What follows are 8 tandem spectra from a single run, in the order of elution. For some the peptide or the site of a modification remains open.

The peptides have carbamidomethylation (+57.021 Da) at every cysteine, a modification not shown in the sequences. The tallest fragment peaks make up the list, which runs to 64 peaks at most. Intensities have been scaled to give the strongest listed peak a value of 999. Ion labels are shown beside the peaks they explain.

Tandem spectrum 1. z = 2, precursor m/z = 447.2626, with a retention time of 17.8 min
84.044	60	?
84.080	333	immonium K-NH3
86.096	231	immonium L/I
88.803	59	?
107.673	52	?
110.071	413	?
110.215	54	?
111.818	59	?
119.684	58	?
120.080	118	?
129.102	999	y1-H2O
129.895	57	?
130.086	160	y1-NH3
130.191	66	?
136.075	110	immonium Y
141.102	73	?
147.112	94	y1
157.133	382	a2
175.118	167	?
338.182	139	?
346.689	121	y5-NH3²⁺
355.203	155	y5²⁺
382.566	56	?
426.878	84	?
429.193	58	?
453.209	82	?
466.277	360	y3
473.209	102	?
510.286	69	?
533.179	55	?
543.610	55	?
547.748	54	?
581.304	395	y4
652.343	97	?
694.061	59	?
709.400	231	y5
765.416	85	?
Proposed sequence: ALKDYRK
Match probability: 85%
Not ruled out: something unlisted (prob. 15%)
Modifications: none
Backbone bonds with an ion: 4 of 6

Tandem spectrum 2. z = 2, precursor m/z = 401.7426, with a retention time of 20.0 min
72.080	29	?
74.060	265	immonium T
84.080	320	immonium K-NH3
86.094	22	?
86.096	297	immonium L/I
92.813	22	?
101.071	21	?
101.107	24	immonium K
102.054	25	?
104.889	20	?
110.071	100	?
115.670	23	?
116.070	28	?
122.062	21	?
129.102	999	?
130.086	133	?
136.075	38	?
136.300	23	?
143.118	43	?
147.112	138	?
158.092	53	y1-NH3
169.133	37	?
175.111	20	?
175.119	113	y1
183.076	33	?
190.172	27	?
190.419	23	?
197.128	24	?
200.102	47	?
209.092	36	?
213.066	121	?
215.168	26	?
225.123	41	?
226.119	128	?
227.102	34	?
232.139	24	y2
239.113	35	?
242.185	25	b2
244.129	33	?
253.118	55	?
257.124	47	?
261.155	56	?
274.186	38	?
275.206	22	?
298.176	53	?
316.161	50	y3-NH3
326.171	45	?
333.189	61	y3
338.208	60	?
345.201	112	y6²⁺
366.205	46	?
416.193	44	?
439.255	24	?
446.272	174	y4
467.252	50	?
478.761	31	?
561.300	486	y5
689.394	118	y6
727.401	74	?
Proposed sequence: IKDITGR
Match probability: 95%
Not ruled out: none in contention
Modifications: none
Backbone bonds with an ion: 6 of 6
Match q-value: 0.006

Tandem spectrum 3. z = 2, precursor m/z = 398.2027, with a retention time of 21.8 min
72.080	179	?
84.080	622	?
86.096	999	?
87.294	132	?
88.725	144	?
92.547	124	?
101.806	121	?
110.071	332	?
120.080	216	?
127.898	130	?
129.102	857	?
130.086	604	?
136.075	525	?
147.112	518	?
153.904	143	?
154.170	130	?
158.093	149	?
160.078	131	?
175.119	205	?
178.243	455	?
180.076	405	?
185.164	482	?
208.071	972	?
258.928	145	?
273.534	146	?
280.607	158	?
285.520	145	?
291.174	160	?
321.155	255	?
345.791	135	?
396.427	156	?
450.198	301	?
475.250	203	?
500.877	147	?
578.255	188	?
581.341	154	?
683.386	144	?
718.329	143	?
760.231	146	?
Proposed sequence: no confident match

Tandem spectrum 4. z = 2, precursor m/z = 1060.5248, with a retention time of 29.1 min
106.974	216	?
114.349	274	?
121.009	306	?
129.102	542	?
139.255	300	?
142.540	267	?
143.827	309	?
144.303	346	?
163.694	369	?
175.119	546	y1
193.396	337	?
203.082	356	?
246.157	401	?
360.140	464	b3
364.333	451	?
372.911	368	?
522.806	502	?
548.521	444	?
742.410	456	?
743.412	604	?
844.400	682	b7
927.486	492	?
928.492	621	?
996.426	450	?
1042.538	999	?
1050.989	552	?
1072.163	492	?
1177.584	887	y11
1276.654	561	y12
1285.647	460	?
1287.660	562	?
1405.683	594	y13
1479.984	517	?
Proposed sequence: TEELNKEVASNSELVQSSR
Match probability: 90%
Not ruled out: none in contention
Modifications: none
Backbone bonds with an ion: 5 of 18
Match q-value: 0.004

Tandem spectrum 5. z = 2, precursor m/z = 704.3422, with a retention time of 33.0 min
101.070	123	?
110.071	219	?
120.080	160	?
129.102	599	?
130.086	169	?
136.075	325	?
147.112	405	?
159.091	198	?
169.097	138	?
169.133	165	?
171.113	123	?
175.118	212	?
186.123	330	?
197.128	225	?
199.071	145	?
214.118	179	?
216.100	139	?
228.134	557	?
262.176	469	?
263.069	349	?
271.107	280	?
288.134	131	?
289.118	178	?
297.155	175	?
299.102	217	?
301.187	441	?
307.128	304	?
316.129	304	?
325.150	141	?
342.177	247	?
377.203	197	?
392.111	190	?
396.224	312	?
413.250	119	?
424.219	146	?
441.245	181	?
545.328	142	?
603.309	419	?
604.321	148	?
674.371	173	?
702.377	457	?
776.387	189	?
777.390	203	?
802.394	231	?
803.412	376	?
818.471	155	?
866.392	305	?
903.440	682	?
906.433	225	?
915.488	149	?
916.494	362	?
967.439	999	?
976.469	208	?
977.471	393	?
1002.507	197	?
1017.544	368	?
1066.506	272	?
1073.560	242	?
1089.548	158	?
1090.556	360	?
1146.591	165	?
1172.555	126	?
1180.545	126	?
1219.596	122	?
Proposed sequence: unidentified
A peptide near this m/z would explain some peaks: M[+15.9949]DETLEEGELVK (2+), giving y1 147.11, b2 263.07, b3 392.11, y5 545.33, y6 674.37, y7 803.41, y8 916.49, y9 1017.54, y10 1146.59

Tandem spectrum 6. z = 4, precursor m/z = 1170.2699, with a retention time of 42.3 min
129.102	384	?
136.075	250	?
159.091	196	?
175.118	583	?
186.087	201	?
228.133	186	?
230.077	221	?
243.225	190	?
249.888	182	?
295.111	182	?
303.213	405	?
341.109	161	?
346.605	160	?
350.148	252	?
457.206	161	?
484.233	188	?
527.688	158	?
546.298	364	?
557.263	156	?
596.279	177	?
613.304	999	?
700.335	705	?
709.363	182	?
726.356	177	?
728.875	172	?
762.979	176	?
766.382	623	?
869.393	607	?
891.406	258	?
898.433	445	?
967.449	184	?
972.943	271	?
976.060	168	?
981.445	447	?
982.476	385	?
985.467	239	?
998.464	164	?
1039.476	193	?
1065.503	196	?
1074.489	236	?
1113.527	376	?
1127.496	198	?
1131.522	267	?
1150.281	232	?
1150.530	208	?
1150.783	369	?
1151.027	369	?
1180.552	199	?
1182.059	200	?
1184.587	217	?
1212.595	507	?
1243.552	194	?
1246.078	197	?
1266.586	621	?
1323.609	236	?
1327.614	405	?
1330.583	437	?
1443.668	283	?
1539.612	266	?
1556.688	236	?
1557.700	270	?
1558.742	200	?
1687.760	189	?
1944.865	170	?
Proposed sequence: none found

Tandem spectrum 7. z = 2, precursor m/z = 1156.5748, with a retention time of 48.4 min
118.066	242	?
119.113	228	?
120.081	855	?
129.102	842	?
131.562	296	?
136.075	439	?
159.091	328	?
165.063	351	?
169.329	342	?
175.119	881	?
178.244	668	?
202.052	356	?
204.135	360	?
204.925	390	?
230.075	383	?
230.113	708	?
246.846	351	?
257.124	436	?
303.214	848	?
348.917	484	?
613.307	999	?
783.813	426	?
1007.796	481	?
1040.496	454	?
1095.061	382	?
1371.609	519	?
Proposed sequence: no confident match

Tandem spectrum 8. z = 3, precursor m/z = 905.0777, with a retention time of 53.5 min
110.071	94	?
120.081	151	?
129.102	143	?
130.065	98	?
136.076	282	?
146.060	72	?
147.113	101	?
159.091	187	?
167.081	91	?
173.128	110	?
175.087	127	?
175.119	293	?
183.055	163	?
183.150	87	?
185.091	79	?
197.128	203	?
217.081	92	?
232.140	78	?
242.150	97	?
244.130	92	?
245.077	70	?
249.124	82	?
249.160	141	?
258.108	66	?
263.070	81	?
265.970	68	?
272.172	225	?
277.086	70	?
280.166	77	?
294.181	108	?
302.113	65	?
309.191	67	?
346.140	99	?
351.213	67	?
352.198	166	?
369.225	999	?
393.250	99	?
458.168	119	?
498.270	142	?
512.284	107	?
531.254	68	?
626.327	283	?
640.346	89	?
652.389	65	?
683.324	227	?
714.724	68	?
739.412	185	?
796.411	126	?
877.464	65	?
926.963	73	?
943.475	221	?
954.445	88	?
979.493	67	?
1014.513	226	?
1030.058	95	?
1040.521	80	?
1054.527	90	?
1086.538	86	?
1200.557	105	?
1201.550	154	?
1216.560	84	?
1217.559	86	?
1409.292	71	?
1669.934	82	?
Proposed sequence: no confident match

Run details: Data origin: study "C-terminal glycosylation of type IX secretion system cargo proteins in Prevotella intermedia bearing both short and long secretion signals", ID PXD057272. Origin (species): Prevotella intermedia ATCC 25611 = DSM 20706. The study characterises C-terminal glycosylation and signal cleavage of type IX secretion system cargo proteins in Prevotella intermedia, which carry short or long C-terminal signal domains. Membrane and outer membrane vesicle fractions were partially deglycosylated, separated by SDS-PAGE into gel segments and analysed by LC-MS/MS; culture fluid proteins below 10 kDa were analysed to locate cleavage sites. Recorded for this sample: strain: ATCC 25611; medium: brain-heart infusion and tryptic soy broth with hemin, vitamin K and cysteine; time: 24 h growth. Digested with trypsin. What were the spectra measured on? Orbitrap Fusion Lumos.